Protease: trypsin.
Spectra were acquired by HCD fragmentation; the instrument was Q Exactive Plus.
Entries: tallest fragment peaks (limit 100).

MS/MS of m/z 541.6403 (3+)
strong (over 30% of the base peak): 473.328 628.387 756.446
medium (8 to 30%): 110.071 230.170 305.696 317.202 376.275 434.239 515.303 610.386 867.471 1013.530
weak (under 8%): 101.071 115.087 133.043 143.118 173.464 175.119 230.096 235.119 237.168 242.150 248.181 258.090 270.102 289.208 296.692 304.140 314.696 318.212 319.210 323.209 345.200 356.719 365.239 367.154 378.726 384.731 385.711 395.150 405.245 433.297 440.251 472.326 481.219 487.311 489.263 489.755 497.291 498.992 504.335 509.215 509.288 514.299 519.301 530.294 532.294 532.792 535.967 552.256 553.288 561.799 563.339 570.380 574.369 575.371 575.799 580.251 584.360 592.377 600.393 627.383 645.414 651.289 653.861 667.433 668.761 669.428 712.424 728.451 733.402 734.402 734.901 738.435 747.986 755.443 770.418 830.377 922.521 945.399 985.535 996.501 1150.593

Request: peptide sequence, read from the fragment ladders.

For precursor m/z 541.6403 and charge 3+: neutral mass 1621.899 Da.

Start at 19.018 (water plus a proton) and follow the y series from the C-terminus:
y1 376.275: +357.257 = K(+229.16)
y2 473.328: +97.053 = P
y3 610.386: +137.058 = H
y4 770.418: +160.032 = C(+57.02)
y5 867.471: +97.053 = P
Whole peptide (MH+) minus the last y ion: 755.44 = an open gap

In the b series, reading runs from the N-terminus and begins at a proton (1.007):
b1 317.202: +316.195 = S with the terminal +229.16
b3 515.303: +198.101 = a gap, perhaps P + T
b4 628.387: +113.084 = L/I
b5 756.446: +128.059 = Q
b7 1013.530: +257.084 = a gap, perhaps C(+57.02) + P, or E + Q
b8 1150.593: +137.063 = H
From the end of the b ladder to the whole peptide (MH+, less water): 454.30 = a gap, perhaps K(+229.16) + P

These singly charged ions give only part of the sequence: (tmt)-S(198.101 Da)LQPC(cam)HPK(tmt). L is written for L/I.

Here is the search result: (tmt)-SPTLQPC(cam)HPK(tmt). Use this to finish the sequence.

198.101 Da is PT, whose residues add up to 198.100.
The peptide's calculated mass is 1621.902 Da.

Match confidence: confident
Peak identities: imm(Q) (101.071) | imm(H) (110.071) | imm(C(cam)) (133.043) | internal PC(cam)-CO (230.096) | cleaved tag (230.170) | internal HP (235.119) | y2 2+ (237.168) | internal LQ (242.150) | internal PC(cam) (258.090) | a1 (289.208) | y3 2+ (305.696) | b1 (317.202) | y1 (376.275) | y4 2+ (385.711) | internal PC(cam)H (395.150) | y5 2+ (434.239) | internal PTLQ (440.251) | y2 (473.328) | a3 (487.311) | y6-NH3 2+ (489.755) | b3-H2O (497.291) | b3 (515.303) | parent-NH3 3+ (535.967) | b8 2+ (575.799) | y3-H2O (592.377) | a4 (600.393) | y3 (610.386) | b4 (628.387) | y9 2+ (653.861) | a5 (728.451) | b5-H2O (738.435) | b5 (756.446) | y4 (770.418) | y5 (867.471) | a7 (985.535) | b7-NH3 (996.501) | b7 (1013.530) | b8 (1150.593)